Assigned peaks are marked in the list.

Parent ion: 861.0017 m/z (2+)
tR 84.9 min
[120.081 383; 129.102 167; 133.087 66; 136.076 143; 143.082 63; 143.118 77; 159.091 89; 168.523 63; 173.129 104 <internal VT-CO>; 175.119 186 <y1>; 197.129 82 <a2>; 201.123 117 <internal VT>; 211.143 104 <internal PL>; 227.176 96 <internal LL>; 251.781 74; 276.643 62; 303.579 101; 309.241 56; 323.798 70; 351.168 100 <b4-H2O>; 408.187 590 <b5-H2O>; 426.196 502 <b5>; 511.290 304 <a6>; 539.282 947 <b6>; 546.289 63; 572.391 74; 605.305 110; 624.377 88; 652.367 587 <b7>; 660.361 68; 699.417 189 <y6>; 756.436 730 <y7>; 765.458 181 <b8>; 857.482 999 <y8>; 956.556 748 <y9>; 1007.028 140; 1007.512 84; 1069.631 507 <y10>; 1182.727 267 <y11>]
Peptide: [Gln->pyro-Glu]-QLGSGLLLVTGPLSLNR [secure]
PTMs: cyclisation to pyroglutamate on the N-terminus
Mass error: +0.3 ppm
Explained intensity: 78%
Bonds covered: 8 of 16
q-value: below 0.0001
Measured neutral mass: 1719.989 Da
Stretches of unproven order: Q1-G5, P12-N16

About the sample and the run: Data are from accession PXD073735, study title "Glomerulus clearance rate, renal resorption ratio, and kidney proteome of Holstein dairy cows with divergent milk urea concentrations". The analysed material came from Bos taurus. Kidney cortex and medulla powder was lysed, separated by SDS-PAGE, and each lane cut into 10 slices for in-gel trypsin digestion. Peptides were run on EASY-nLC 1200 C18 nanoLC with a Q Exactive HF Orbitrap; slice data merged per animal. For digestion, trypsin was used. Spectra were acquired on Q Exactive HF.